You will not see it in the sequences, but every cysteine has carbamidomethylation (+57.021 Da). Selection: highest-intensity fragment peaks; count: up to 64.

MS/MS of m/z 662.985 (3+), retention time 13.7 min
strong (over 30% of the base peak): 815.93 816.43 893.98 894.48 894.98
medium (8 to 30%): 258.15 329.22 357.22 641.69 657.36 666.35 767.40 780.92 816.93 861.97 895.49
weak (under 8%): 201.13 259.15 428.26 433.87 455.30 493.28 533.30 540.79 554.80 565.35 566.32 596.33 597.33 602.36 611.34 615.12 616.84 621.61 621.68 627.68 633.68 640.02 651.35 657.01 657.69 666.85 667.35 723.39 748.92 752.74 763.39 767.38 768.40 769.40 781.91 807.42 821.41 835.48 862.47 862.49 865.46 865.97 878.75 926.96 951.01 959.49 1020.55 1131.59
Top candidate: AEGVANLHLDEATGEM[Oxidation]VSK [high]
Theoretical neutral mass: 1985.9364 Da
Bonds covered: 9 of 18
Protein match: Lysine--tRNA ligase, cytoplasmic (KRS1, P15180)
Protein positions: 11-29
Precursor neutral mass: 1985.933 Da
Labelled peaks: b2 = 201.13, b3 = 258.15, a4 = 329.22, b4 = 357.22, b5 = 428.26, parent-H2O^3+ = 657.36, y6 = 666.35, y12^2+ = 666.85, y13^2+ = 723.39, y7 = 767.40, y7 M+1 = 768.40, y15^2+ = 815.93, y8-NH3 = 821.41, y16^2+ = 865.46, y17^2+ = 893.98, b10 = 1020.55, b11-H2O = 1131.59

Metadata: This sample is of Saccharomyces cerevisiae origin. Label-free proteomics of vacuoles isolated from wild-type and vps35Δ (retromer-deficient) Saccharomyces cerevisiae BY4741 cells harvested at stationary phase. The aim is to identify retromer cargoes that accumulate on vacuoles when retromer fails and that promote vacuolar membrane curvature linked to lipid droplet degradation. The sample: strain: BY4741; material: isolated vacuoles; genotype: wild type; time: stationary phase. Protease for the digest: trypsin. Fragment masses are of low resolution, good to about 0.5 m/z.